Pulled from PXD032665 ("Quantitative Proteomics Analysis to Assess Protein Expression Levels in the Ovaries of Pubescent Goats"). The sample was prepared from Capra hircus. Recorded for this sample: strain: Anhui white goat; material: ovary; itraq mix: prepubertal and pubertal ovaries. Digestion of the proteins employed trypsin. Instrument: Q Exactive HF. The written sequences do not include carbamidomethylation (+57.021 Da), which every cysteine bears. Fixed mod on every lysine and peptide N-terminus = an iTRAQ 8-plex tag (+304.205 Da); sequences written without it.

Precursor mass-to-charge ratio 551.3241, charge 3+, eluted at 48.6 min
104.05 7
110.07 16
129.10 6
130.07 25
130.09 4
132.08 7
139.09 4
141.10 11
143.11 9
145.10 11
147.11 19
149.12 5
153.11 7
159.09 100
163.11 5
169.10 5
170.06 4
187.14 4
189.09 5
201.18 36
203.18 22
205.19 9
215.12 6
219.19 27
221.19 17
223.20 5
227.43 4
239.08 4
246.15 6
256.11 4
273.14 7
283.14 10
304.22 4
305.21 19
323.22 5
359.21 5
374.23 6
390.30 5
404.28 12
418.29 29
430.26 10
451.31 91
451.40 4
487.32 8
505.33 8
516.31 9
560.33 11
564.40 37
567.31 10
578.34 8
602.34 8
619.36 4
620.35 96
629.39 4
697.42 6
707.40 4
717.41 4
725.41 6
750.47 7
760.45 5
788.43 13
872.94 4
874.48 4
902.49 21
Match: LSDPANWLK [secure]
Mods: only the fixed ones
Explained intensity: 51%
Backbone bonds with an ion: 8 of 8
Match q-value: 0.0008
Neutral mass: 1650.950 Da
Stretches of unproven order: none
Explained peaks:
104.05 7 n/a
110.07 16 n/a
129.10 6 n/a
130.07 25 n/a
130.09 4 n/a
132.08 7 n/a
139.09 4 n/a
141.10 11 n/a
143.11 9 n/a
145.10 11 n/a
147.11 19 n/a
149.12 5 n/a
153.11 7 n/a
159.09 100 Imm-W
163.11 5 n/a
169.10 5 int(PA)
170.06 4 n/a
187.14 4 n/a
189.09 5 n/a
201.18 36 n/a
203.18 22 n/a
205.19 9 n/a
215.12 6 n/a
219.19 27 n/a
221.19 17 n/a
223.20 5 n/a
227.43 4 n/a
239.08 4 n/a
246.15 6 n/a
256.11 4 n/a
273.14 7 n/a
283.14 10 n/a
304.22 4 n/a
305.21 19 intact tag
323.22 5 n/a
359.21 5 n/a
374.23 6 n/a
390.30 5 a1
404.28 12 n/a
418.29 29 b1
430.26 10 n/a
451.31 91 y1
451.40 4 n/a
487.32 8 b2-H2O
505.33 8 b2
516.31 9 n/a
560.33 11 n/a
564.40 37 y2
567.31 10 n/a
578.34 8 n/a
602.34 8 b3-H2O
619.36 4 n/a
620.35 96 b3
629.39 4 n/a
697.42 6 n/a
707.40 4 n/a
717.41 4 b4
725.41 6 n/a
750.47 7 n/a
760.45 5 a5
788.43 13 b5
872.94 4 n/a
874.48 4 n/a
902.49 21 b6